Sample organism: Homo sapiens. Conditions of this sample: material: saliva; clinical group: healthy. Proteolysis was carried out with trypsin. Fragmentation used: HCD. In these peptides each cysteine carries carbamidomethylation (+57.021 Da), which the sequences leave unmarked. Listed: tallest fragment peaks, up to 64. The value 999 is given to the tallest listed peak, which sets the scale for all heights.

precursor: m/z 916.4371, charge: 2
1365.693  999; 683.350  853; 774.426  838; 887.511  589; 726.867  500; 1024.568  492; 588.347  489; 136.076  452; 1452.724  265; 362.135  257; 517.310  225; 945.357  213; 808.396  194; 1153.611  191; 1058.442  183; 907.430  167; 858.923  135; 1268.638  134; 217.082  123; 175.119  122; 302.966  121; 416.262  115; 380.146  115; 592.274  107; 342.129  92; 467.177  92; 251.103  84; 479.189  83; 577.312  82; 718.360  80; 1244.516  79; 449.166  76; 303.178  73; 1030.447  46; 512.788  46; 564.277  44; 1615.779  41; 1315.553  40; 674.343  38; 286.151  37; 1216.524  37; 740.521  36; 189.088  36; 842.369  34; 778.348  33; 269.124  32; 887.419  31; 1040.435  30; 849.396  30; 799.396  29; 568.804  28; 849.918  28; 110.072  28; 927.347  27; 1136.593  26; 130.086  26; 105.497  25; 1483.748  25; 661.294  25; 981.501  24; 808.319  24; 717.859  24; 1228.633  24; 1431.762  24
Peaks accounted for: 110.072 immonium H, 136.076 immonium Y, 175.119 y1, 189.088 a2, 217.082 b2, 251.103 int YS, 286.151 y2-NH3, 303.178 y2, 342.129 int PDE, 362.135 b3-H2O, 380.146 b3, 416.262 y3, 449.166 b4-H2O, 467.177 b4, 479.189 int PDEH, 512.788 y8²⁺, 517.310 y4, 577.312 y9²⁺, 588.347 y5, 592.274 int PDEHL, 674.343 y11-H2O²⁺, 683.350 y11²⁺, 717.859 y12-H2O²⁺, 726.867 y12²⁺, 774.426 y6, 778.348 int PDEHLW, 799.396 y13-H2O²⁺, 808.396 y13²⁺, 849.918 y14-H2O²⁺, 858.923 y14²⁺, 887.511 y7, 907.430 prec-H2O²⁺, 927.347 b8-H2O, 945.357 b8, 1024.568 y8, 1030.447 a9, 1040.435 b9-H2O, 1058.442 b9, 1136.593 y9-NH3, 1153.611 y9, 1216.524 a10, 1244.516 b10, 1268.638 y10, 1315.553 b11, 1365.693 y11, 1452.724 y12, 1615.779 y13
Best candidate: DTYSPDEHLWATLQR
Certainty: near certain
Modified residues: none; Elemental formula: C81H118N22O27; Matched intensity: 93%; Bonds covered: 14 of 14; Protein match: Beta-1,3-galactosyl-O-glycosyl-glycoprotein beta-1,6-N-acetylglucosaminyltransferase 3 (GCNT3, O95395); Organism: Homo sapiens; Observed mass: 1830.860 Da; Order not fixed by the main ion series: none